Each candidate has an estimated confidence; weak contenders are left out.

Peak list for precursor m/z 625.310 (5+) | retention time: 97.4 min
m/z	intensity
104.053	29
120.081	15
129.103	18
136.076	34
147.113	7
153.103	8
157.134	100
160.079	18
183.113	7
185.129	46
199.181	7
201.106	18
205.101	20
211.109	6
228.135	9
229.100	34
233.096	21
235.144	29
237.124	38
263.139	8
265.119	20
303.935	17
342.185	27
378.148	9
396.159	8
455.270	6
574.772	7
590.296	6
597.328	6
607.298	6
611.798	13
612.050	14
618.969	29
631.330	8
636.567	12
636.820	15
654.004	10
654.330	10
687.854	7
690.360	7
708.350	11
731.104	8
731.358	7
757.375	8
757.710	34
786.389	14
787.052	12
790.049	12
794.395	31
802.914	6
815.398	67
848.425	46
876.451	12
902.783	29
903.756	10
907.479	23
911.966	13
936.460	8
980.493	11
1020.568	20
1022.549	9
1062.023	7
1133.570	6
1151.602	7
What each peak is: 157.134 a2 | 815.398 y22(3+) | 848.425 y23(3+) | 185.129 b2 | 237.124 int TY-28 | 136.076 Imm-Y | 794.395 y15-17(2+) | 104.053 Imm-M | 235.144 int YV-28 | 902.783 y24(3+) | 233.096 int MT | 265.119 int TY | 205.101 int MT-28 | 129.103 y1-18 | 120.081 Imm-F | 786.389 y21(3+) | 911.966 y17(2+) | 876.451 y16(2+) | 980.493 y18(2+) | 708.350 y19(3+) | 654.004 y18(3+) | 378.148 int MTY-18 | 263.139 int YV | 757.375 y20(3+) | 936.460 y25(3+) | 396.159 int MTY | 631.330 y11(2+) | 147.113 y1 | 1062.023 y19(2+) | 690.360 y5 | 802.914 y15(2+) | 455.270 int ANRI | 1133.570 y10
Candidate: AIMTYVSSFYHAFSGAQKAETAANRIC(+57.02)K
Confidence: 99%
Modified residues: carbamidomethylation on C27
Bond coverage: 16 of 27
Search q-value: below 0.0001
Observed mass: 3121.514 Da
Residues the ladder does not order: A1-I2, S14-Q17, A19-A23, N24-C27

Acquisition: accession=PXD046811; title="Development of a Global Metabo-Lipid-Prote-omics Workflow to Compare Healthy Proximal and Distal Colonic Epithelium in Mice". The biological material was derived from Mus musculus. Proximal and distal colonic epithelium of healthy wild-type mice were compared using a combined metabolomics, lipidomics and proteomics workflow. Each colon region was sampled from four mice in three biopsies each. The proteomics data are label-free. The sample: genotype: wild type; health: healthy. The digesting enzyme was trypsin. Precursors were fragmented using HCD; instrument: Q Exactive HF-X.